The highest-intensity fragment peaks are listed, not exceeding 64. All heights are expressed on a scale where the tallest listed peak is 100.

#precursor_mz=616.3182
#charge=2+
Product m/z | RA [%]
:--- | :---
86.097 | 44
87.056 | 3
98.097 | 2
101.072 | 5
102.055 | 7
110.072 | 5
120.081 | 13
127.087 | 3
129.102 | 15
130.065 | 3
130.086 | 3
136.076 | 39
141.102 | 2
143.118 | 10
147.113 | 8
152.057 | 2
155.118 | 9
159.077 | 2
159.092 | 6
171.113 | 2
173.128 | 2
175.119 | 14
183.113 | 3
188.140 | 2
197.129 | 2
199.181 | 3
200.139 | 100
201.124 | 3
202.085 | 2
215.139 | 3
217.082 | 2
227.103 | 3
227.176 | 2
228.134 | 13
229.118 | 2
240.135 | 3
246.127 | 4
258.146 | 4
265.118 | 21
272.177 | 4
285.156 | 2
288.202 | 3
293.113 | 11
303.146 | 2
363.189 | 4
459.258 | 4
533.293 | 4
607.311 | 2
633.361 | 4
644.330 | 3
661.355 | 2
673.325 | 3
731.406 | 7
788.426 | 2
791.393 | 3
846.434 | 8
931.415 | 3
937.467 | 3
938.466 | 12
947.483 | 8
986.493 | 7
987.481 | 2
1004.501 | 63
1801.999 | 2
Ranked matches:
* [Carbamidomethyl]-GLGTDDNTLIR (tentative)
Assignments: 175.119 -> y1, 288.202 -> y2, 731.406 -> y6, 846.434 -> y7, 947.483 -> y8, 1004.501 -> y9, 228.134 -> b2, 285.156 -> b3, 986.493 -> y9-H2O, 987.481 -> y9-NH3, 87.056 -> a1, 200.139 -> a2, 607.311 -> parent-H2O++, 143.118 -> LG-CO internal, 159.077 -> GT internal, 171.113 -> LG internal, 197.129 -> TL-H2O internal, 199.181 -> LI-CO internal, 215.139 -> TL internal, 217.082 -> TD internal, 227.176 -> LI internal, 86.097 -> imm(L/I)

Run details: The specimen is from Mus musculus. Protease: trypsin. Which instrument? timsTOF. Where isotope peaks gave a fragment's charge, it was converted to its singly charged m/z.